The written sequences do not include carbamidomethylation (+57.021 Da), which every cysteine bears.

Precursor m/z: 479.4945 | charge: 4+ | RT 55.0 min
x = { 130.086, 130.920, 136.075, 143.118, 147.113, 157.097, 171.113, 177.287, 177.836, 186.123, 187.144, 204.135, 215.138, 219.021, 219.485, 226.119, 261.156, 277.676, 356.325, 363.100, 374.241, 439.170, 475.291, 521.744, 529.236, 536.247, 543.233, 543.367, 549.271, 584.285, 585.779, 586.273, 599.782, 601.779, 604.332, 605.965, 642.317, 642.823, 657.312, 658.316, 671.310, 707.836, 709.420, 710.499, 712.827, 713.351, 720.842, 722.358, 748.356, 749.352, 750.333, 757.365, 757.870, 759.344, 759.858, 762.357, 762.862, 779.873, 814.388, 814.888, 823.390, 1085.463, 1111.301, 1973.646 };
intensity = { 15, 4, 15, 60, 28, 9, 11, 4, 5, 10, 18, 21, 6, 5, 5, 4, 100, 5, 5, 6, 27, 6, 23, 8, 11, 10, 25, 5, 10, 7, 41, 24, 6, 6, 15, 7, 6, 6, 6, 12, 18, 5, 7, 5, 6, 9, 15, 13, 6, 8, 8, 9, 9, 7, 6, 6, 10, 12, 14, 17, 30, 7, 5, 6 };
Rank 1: no confident match
Precursor neutral mass: 1913.949 Da

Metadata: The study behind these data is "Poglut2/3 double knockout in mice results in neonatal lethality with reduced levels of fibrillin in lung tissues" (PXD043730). This one is from Mus musculus. Enzyme used for proteolysis: trypsin. Mass spectrometer: Q Exactive. Fragmentation method: HCD.